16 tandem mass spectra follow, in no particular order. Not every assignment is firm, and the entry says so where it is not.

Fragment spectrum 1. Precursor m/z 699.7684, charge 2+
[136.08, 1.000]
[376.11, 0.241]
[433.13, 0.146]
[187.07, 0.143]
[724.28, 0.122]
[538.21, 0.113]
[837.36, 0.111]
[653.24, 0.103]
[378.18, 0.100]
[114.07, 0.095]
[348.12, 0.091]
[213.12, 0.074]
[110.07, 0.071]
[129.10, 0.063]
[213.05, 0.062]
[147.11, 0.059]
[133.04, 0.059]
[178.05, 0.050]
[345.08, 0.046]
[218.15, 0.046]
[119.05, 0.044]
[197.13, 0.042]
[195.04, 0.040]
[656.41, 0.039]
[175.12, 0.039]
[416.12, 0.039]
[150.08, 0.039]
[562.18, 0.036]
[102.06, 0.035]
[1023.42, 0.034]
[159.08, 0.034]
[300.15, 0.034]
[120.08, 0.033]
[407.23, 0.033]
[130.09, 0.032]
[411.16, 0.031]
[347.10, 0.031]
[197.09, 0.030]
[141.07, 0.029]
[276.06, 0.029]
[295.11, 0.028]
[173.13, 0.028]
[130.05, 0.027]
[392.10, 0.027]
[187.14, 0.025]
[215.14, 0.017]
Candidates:
1. DN(-17.03)YGELADC(+57.02)C(+57.02)AK [75%]
2. something unlisted [25%]
Fragment annotation:
102.06	E immonium
129.10	y1-H2O
130.09	y1-NH3
133.04	C(cam) immonium
136.08	Y immonium
147.11	y1
159.08	int. GE-CO
187.07	int. GE
195.04	b2-H2O
213.05	b2
218.15	y2
276.06	int. DC(+57.02)
300.15	int. GEL
347.10	int. ADC(+57.02)
348.12	a3
376.11	b3
378.18	y3
392.10	int. C(+57.02)C(+57.02)A
433.13	b4
538.21	y4
562.18	b5
653.24	y5
724.28	y6
837.36	y7
1023.42	y9

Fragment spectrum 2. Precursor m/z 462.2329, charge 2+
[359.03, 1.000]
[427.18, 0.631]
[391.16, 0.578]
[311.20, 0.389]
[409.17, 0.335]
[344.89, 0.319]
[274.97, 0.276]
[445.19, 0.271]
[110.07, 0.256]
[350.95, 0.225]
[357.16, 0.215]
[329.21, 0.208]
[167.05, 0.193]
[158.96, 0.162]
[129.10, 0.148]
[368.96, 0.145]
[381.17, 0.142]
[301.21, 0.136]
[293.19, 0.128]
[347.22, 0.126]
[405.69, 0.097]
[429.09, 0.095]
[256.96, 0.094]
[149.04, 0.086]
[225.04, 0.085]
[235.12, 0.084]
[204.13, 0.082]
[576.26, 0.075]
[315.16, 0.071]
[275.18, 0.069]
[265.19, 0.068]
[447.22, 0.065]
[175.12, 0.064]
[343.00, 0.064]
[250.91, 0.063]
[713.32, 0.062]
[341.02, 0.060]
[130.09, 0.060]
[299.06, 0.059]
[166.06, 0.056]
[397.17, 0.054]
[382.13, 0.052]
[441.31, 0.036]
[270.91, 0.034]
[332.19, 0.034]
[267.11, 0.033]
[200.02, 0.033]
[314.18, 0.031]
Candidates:
1. LPHEDQGK [90%]
Cleavages seen: 6 of 7 | Specificity: one end was not made by the enzyme
Fragment annotation:
110.07	H immonium
129.10	y1-H2O
130.09	y1-NH3
204.13	y2
314.18	y3-H2O
315.16	y3-NH3
332.19	y3
357.16	y6 2+
405.69	y7 2+
447.22	y4
576.26	y5
713.32	y6

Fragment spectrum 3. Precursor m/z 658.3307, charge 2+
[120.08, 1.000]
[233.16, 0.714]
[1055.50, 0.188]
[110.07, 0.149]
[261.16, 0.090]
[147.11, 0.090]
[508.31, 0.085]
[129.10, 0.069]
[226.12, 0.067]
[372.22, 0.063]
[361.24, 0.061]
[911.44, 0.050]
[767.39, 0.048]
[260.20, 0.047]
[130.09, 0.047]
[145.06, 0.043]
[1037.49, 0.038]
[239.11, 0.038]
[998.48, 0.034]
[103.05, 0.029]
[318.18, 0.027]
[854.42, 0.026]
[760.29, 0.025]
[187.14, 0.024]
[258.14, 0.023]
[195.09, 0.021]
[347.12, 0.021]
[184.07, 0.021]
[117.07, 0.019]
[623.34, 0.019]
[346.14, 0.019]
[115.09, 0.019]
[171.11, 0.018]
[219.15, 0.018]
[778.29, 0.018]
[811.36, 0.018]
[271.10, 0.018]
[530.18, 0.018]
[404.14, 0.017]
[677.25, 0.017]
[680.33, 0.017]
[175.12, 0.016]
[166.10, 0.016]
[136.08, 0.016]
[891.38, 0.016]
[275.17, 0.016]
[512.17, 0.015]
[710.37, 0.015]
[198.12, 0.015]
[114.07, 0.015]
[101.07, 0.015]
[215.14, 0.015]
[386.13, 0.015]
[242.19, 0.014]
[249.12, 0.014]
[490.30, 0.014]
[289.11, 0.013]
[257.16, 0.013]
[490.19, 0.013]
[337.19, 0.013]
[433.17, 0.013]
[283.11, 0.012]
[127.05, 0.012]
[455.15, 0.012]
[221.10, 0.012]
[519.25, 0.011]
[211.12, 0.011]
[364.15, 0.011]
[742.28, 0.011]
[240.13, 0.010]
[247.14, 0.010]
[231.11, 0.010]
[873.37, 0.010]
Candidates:
1. FIGSGSGSDFTLK [75%]
2. something unlisted [25%]
Fragment annotation:
117.07	int. GS-CO
120.08	F immonium
127.05	int. GS-H2O
129.10	y1-H2O
130.09	y1-NH3
145.06	int. GS
147.11	y1
171.11	int. IG
187.14	int. TL-CO
215.14	int. TL
231.11	int. FT-H2O
233.16	a2
240.13	int. IGS-H2O
242.19	y2-H2O
249.12	int. FT
258.14	int. IGS
260.20	y2
261.16	b2
289.11	int. GSGS
318.18	b3
346.14	int. DFT-H2O
347.12	int. SGSD
361.24	y3
364.15	int. DFT
490.30	y4-H2O
508.31	y4
519.25	y11-H2O 2+
623.34	y5
710.37	y6
767.39	y7
854.42	y8
911.44	y9
998.48	y10
1037.49	y11-H2O
1055.50	y11

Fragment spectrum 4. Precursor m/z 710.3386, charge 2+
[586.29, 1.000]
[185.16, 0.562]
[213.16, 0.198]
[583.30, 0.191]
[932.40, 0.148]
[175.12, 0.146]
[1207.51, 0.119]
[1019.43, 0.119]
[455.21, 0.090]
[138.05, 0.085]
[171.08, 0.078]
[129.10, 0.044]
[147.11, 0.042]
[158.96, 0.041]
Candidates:
1. VISTSGSSDPGQER [90%]
Cleavages seen: 5 of 13 | Specificity: one end was not made by the enzyme
Fragment annotation:
175.12	y1
185.16	a2
213.16	b2
586.29	y5
932.40	y9
1019.43	y10
1207.51	y12

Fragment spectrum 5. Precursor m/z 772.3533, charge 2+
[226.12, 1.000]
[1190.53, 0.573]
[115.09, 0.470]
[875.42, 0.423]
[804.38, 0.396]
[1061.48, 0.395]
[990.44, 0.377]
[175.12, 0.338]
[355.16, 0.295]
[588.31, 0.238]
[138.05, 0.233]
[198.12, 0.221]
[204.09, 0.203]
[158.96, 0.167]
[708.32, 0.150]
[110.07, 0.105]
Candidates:
1. GAPQEADASEEGVQR [99%]
Cleavages seen: 9 of 14 | Protein: Cystatin-C (Cst3, P14841) | Position in protein: 31-45 | Specificity: one end was not made by the enzyme
Fragment annotation:
175.12	y1
198.12	a3
226.12	b3
355.16	int. PQE
588.31	y5
708.32	y13 2+
804.38	y7
875.42	y8
990.44	y9
1061.48	y10
1190.53	y11

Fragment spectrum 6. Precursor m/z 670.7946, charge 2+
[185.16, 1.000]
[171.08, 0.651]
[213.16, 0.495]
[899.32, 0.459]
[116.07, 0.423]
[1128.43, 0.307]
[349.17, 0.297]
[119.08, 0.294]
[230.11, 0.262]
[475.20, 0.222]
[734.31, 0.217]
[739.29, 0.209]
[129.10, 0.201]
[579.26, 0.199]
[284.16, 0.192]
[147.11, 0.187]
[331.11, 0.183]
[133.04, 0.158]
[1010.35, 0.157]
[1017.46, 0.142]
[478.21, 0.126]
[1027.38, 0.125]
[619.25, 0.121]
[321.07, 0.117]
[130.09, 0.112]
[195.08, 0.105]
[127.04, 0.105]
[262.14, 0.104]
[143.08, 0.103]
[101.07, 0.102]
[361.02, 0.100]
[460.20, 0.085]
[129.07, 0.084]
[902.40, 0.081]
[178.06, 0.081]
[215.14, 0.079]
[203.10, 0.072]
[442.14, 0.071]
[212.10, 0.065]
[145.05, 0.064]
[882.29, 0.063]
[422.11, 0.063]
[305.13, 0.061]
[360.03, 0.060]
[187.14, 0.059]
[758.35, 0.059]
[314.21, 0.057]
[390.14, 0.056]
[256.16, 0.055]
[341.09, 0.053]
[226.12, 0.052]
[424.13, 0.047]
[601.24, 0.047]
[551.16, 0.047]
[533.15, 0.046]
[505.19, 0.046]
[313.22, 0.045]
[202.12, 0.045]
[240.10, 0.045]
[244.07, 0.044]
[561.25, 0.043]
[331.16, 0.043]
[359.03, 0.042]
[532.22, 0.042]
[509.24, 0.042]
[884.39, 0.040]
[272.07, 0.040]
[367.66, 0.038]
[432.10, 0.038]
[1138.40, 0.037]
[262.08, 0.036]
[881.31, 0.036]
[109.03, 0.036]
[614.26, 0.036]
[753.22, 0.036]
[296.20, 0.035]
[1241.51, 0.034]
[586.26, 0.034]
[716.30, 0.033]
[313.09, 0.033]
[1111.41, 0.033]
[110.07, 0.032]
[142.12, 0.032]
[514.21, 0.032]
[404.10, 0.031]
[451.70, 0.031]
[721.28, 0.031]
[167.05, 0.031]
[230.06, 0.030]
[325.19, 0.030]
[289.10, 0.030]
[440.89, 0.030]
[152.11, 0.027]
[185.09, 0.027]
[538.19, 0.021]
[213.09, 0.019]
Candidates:
1. VLTQC(+57.02)C(+57.02)TESDK [99%]
Cleavages seen: 10 of 10 | Protein: Albumin (Alb, P02770) | Position in protein: 188-198 | Specificity: one end was not made by the enzyme
Fragment annotation:
101.07	Q immonium
129.10	y1-H2O
130.09	y1-NH3
133.04	C(cam) immonium
147.11	y1
185.16	a2
187.14	int. LT-CO
202.12	int. TQ-CO
212.10	int. TQ-H2O
213.16	b2
215.14	int. LT
230.11	int. TQ
244.07	int. C(+57.02)T-H2O
262.08	int. C(+57.02)T
262.14	y2
289.10	int. QC(+57.02)
296.20	b3-H2O
314.21	b3
321.07	int. C(+57.02)C(+57.02)
331.16	y3-H2O
349.17	y3
390.14	int. TQC(+57.02)
404.10	int. C(+57.02)C(+57.02)T-H2O
422.11	int. C(+57.02)C(+57.02)T
460.20	y4-H2O
478.21	y4
505.19	y8-H2O 2+
551.16	int. C(+57.02)C(+57.02)TE
561.25	y5-H2O
579.26	y5
721.28	y6-H2O
739.29	y6
881.31	y7-H2O
882.29	y7-NH3
899.32	y7
1010.35	y8-NH3
1027.38	y8
1111.41	y9-NH3
1128.43	y9
1241.51	y10

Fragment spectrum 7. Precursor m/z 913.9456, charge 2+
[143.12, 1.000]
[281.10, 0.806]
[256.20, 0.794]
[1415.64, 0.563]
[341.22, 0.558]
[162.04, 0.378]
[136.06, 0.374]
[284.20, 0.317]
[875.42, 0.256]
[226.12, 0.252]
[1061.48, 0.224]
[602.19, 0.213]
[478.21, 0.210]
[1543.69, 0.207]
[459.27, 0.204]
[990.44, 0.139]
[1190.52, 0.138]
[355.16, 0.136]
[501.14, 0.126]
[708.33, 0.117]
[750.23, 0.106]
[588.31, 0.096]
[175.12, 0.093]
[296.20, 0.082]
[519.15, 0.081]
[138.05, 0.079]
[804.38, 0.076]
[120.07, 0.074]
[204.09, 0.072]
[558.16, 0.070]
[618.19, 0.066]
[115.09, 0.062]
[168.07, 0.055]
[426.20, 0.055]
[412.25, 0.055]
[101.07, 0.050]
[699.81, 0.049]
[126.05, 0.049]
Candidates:
1. (+57.02)-LLGAPQEADASEEGVQR [70%]
2. something unlisted [30%]
Fragment annotation:
101.07	Q immonium
143.12	a1
175.12	y1
226.12	int. PQ
256.20	a2
284.20	b2
341.22	b3
355.16	int. PQE
412.25	b4
426.20	int. APQE
459.27	y4
588.31	y5
699.81	y13-NH3 2+
708.33	y13 2+
804.38	y7
875.42	y8
990.44	y9
1061.48	y10
1190.52	y11
1415.64	y13
1543.69	y15

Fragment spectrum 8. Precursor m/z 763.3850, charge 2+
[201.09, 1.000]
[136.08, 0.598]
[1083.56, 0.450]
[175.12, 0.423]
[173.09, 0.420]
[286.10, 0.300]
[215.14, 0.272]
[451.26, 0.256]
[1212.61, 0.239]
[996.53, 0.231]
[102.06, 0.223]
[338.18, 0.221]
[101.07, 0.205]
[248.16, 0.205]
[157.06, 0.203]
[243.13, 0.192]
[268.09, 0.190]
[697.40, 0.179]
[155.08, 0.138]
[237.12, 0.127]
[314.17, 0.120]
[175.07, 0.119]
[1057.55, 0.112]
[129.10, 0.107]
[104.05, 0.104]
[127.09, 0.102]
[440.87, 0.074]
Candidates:
1. AELESGNQFVLYR [99%]
Cleavages seen: 8 of 12 | Specificity: one end was not made by the enzyme
Fragment annotation:
101.07	Q immonium
102.06	E immonium
136.08	Y immonium
173.09	a2
175.12	y1
201.09	b2
215.14	int. EL-CO
243.13	int. EL
314.17	b3
338.18	y2
451.26	y3
697.40	y5
996.53	y8
1083.56	y9
1212.61	y10

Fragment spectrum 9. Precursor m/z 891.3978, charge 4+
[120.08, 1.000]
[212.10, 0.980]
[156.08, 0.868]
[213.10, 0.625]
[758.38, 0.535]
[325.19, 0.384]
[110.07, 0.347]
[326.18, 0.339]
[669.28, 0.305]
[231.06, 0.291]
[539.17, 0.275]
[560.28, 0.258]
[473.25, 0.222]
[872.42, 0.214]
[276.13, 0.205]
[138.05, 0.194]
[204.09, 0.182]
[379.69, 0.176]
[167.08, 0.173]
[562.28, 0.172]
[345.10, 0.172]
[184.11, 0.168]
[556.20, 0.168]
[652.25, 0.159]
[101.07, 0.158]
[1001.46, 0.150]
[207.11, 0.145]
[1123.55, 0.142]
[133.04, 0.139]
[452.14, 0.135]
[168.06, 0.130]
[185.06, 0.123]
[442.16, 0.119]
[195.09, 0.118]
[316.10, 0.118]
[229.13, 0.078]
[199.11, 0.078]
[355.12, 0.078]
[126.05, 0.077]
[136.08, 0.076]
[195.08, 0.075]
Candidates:
1. DDNPNLPPFQRPEAEAM(+15.99)C(+57.02)TSFQENPTSFLGH [85%]
2. something unlisted [15%]
Cleavages seen: 13 of 30 | Protein: Albumin (Alb, P02770) | Position in protein: 131-161 | Specificity: one end was not made by the enzyme
Fragment annotation:
101.07	Q immonium
110.07	H immonium
120.08	F immonium
133.04	C(cam) immonium
156.08	y1
184.11	int. NP-CO
195.09	y2-H2O
199.11	int. PT
212.10	int. NP
213.10	y2
231.06	b2
276.13	int. FQ
325.19	int. PNL
326.18	y3
345.10	b3
379.69	y7 2+
442.16	b4
473.25	y4
539.17	b5-NH3
556.20	b5
560.28	y5
652.25	b6-NH3
669.28	b6
758.38	y7
872.42	y8
1001.46	y9

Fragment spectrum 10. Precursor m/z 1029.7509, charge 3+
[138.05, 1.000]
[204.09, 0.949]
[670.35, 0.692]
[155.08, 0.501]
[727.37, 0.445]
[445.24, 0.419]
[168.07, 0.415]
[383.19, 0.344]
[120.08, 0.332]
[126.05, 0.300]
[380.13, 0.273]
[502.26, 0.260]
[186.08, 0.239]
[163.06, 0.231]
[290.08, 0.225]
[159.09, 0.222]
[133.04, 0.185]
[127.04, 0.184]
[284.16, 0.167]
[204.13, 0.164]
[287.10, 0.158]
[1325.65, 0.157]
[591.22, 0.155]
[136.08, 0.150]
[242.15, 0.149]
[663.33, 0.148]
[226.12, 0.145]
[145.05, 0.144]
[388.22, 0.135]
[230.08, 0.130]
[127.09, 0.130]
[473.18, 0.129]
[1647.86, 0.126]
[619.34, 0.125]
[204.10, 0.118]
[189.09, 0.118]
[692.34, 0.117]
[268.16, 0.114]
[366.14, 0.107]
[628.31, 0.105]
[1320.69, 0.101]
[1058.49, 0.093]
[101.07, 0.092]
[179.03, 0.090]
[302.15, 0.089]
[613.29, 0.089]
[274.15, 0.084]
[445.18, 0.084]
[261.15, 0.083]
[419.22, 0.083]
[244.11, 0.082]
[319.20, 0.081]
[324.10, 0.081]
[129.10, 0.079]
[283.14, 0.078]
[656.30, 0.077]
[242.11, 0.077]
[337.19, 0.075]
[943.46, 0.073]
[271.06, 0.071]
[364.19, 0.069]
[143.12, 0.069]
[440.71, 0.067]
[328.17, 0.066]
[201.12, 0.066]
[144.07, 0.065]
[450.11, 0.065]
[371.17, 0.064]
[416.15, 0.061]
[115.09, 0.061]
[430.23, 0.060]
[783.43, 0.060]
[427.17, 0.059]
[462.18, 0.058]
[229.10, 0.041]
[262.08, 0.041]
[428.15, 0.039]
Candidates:
1. (+57.02)-GDGWYC(+57.02)EC(+57.02)SPGFC(+57.02)EPGLDC(+57.02)LPQGPSGK [35%]
2. something unlisted [65%]
Fragment annotation:
101.07	Q immonium
120.08	F immonium
129.10	y1-H2O
133.04	C(cam) immonium
136.08	Y immonium
159.09	W immonium
204.13	y2
230.08	b2
242.11	int. SPG
268.16	int. PGL
283.14	int. PQG
287.10	b3
302.15	int. PGF
371.17	int. C(+57.02)LP
383.19	int. PGLD
388.22	y4
445.18	a4
445.24	y5
450.11	int. C(+57.02)EC(+57.02)
462.18	int. PGFC(+57.02)
473.18	b4
591.22	int. PGFC(+57.02)E
656.30	int. PGLDC(+57.02)L
663.33	y13 2+
670.35	y7
783.43	y8
943.46	y9
1058.49	y10
1325.65	y13

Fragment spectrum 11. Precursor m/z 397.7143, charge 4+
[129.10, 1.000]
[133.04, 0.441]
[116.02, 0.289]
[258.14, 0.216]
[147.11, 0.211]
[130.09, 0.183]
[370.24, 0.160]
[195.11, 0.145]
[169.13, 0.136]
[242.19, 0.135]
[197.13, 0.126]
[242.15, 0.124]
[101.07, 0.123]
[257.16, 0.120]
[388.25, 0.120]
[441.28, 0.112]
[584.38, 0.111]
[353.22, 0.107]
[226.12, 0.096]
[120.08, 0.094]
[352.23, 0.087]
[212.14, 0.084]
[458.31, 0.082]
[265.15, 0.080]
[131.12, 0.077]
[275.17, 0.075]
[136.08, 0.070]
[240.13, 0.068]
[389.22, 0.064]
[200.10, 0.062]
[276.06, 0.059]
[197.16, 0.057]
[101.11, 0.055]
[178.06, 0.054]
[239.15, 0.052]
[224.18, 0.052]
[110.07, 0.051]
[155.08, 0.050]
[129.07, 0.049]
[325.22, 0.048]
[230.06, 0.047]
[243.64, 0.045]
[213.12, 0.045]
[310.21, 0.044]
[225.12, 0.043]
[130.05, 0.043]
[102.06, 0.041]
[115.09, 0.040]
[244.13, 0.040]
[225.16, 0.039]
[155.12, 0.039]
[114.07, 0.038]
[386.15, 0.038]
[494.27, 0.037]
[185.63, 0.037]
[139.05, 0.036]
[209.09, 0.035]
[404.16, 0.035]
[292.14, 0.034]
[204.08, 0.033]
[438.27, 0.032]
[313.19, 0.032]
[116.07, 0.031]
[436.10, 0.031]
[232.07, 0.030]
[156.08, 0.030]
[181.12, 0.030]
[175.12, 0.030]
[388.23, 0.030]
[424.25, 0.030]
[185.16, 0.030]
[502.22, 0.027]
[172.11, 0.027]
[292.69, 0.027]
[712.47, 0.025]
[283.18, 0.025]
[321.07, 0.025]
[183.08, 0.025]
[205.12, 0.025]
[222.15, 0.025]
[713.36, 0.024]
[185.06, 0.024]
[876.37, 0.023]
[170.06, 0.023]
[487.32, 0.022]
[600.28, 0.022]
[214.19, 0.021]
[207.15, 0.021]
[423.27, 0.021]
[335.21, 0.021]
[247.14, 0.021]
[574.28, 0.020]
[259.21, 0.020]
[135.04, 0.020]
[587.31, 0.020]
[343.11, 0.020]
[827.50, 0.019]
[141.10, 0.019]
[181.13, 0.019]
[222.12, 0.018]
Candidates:
1. KLQAC(+57.02)C(+57.02)DKPVLQK [99%]
Cleavages seen: 11 of 12 | Protein: Albumin (Alb, P02770) | Position in protein: 298-310 | Specificity: one end was not made by the enzyme
Fragment annotation:
101.07	Q immonium
101.11	a1
129.10	y1-H2O
130.09	y1-NH3
133.04	C(cam) immonium
147.11	y1
185.63	b3 2+
212.14	b4-H2O 2+
214.19	a2
224.18	b2-H2O
225.16	b2-NH3
242.19	b2
257.16	y2-H2O
258.14	y2-NH3
275.17	y2
292.69	y5 2+
310.21	int. PVL
313.19	int. LQA
325.22	int. KPV
352.23	b3-H2O
353.22	b3-NH3
370.24	b3
388.25	y3
404.16	int. C(+57.02)DK
423.27	b4-H2O
424.25	b4-NH3
436.10	int. C(+57.02)C(+57.02)D
438.27	int. PVLQ
441.28	b4
487.32	y4
494.27	y8 2+
574.28	y9 2+
584.38	y5
712.47	y6
827.50	y7
876.37	b7

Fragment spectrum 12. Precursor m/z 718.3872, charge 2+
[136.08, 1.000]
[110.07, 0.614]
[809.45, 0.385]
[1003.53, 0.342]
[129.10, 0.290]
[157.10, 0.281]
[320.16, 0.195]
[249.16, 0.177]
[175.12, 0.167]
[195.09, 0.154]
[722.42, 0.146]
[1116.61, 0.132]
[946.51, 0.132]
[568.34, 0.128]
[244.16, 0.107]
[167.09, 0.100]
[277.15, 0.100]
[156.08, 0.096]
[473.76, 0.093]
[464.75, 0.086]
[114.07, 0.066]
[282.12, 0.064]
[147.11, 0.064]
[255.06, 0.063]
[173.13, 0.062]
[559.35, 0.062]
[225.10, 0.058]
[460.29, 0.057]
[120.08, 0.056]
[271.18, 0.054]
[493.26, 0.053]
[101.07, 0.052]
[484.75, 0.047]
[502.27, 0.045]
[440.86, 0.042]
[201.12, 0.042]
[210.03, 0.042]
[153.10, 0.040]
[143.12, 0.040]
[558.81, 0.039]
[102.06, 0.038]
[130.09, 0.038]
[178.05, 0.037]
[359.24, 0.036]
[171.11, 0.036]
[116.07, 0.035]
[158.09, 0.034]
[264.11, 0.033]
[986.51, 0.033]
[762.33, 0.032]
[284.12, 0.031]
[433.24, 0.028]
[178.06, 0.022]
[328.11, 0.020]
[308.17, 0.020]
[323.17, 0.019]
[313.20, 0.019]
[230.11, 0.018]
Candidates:
1. (+43.01)-LYLGHSYVTAIR [90%]
Cleavages seen: 10 of 11
Fragment annotation:
110.07	H immonium
129.10	a1
136.08	Y immonium
143.12	int. LG-CO
157.10	b1
158.09	y1-NH3
167.09	int. GH-CO
171.11	int. LG
173.13	int. VT-CO
175.12	y1
195.09	int. GH
201.12	int. VT
225.10	int. HS
249.16	int. YL-CO
264.11	int. GHS-H2O
271.18	y2-NH3
277.15	int. YL
282.12	int. GHS
308.17	int. LGH
320.16	b2
359.24	y3
433.24	b3
460.29	y4
464.75	y8-H2O 2+
473.76	y8 2+
493.26	y9-H2O 2+
502.27	y9 2+
558.81	y10 2+
559.35	y5
722.42	y6
809.45	y7
946.51	y8
986.51	y9-NH3
1003.53	y9
1116.61	y10

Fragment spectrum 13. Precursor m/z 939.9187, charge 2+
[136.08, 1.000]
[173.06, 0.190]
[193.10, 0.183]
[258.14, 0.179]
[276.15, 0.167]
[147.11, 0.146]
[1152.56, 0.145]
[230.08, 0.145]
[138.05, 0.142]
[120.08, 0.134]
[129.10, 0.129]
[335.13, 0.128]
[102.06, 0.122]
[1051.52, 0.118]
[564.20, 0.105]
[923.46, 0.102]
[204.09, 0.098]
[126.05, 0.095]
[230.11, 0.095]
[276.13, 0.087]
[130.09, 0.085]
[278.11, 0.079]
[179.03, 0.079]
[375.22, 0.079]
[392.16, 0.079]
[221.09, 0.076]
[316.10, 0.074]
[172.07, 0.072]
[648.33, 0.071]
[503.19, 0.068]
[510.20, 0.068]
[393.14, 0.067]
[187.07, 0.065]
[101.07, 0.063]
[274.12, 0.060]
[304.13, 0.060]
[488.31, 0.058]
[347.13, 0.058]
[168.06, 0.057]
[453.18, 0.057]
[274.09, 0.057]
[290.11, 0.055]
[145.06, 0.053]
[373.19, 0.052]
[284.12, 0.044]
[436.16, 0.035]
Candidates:
1. (+43.01)-EGYNGYTGAFQC(+57.02)LVEK [90%]
Cleavages seen: 12 of 15
Fragment annotation:
101.07	Q immonium
102.06	E immonium
120.08	F immonium
129.10	y1-H2O
130.09	y1-NH3
136.08	Y immonium
145.06	a1
147.11	y1
172.07	int. NG
173.06	b1
193.10	int. GY-CO
221.09	int. GY
230.08	b2
230.11	int. TGA
258.14	y2-H2O
274.12	int. C(+57.02)L
276.13	int. FQ
276.15	y2
278.11	int. YN
335.13	int. GYN
373.19	int. C(+57.02)LV
375.22	y3
392.16	int. GYNG
393.14	b3
436.16	int. FQC(+57.02)
488.31	y4
564.20	b5
648.33	y5
923.46	y7
1051.52	y9
1152.56	y10

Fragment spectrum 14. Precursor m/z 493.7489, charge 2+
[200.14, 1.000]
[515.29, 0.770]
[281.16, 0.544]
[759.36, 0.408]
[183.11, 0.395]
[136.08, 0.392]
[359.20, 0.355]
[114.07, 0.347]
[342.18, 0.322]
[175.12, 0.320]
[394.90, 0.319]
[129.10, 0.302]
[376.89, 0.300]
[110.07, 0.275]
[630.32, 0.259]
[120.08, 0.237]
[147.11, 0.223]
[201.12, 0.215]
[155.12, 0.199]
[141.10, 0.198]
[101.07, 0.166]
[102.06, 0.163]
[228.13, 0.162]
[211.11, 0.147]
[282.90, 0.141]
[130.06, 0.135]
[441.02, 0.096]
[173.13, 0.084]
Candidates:
1. NLEDGVPSR [99%]
Cleavages seen: 5 of 8 | Specificity: one end was not made by the enzyme
Fragment annotation:
102.06	E immonium
175.12	y1
200.14	a2
211.11	b2-NH3
228.13	b2
342.18	y3-NH3
359.20	y3
515.29	y5
630.32	y6
759.36	y7

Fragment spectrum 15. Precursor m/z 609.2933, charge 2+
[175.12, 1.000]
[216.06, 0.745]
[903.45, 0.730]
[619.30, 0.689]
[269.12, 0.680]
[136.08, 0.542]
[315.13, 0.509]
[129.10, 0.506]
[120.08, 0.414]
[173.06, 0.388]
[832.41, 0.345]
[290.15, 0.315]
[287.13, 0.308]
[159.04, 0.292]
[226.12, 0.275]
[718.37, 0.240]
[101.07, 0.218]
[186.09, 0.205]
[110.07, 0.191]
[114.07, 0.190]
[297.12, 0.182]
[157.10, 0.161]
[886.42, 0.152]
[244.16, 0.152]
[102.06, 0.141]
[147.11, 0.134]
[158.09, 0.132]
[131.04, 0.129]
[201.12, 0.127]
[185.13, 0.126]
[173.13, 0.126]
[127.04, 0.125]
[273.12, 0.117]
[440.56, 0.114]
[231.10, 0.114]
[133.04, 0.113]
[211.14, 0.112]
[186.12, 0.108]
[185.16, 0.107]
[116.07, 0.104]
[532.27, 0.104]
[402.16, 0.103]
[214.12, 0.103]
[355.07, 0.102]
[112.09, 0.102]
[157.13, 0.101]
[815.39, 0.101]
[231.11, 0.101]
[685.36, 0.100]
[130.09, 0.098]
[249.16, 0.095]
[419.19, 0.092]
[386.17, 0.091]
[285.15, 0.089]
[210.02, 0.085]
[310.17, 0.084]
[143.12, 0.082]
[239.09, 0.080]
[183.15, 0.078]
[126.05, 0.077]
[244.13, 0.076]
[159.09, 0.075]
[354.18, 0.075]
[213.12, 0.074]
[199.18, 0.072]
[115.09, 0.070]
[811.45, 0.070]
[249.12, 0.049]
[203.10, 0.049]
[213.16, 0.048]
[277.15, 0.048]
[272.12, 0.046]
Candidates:
1. (+43.01)-DGVANVSIEDR [90%]
Cleavages seen: 10 of 10
Fragment annotation:
102.06	E immonium
112.09	R-NH3 immonium
129.10	int. GV-CO
131.04	a1
157.10	int. GV
158.09	y1-NH3
159.04	b1
173.13	int. SI-CO
175.12	y1
186.09	int. AN
186.12	int. NV-CO
201.12	int. SI
214.12	int. NV
216.06	b2
273.12	y2-NH3
285.15	int. VAN
287.13	a3
290.15	y2
297.12	b3-H2O
315.13	b3
386.17	b4
402.16	y3-NH3
419.19	y3
532.27	y4
619.30	y5
718.37	y6
815.39	y7-NH3
832.41	y7
886.42	y8-NH3
903.45	y8

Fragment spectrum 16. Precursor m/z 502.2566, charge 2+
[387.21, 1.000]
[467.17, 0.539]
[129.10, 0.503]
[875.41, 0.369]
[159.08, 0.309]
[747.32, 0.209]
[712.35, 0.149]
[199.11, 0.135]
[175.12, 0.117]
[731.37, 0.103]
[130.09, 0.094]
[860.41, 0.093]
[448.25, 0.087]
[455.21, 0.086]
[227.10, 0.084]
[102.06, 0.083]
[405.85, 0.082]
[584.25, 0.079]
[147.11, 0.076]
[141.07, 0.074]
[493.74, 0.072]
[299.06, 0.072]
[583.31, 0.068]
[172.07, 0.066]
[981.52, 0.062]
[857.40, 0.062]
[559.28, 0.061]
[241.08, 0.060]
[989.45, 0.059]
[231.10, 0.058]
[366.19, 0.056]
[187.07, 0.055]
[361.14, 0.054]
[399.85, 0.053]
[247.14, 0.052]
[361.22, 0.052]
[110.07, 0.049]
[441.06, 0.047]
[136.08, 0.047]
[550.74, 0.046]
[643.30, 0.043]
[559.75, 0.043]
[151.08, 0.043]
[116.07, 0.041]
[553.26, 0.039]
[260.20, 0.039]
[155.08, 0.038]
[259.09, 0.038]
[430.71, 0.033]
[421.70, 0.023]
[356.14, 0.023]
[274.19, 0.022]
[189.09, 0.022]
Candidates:
1. KYEATLEK plus a sodium ion in place of a proton (+21.982 Da), site not determined [90%]
Protein: Albumin (Alb, P02770) | Position in protein: 376-383
Fragment annotation:
102.06	E immonium
129.10	y1-H2O
130.09	y1-NH3
136.08	Y immonium
147.11	y1
493.74	p-NH3 2+
583.31	y5
712.35	y6
857.40	b7
875.41	y7

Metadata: organism=Rattus norvegicus. Enzyme: trypsin.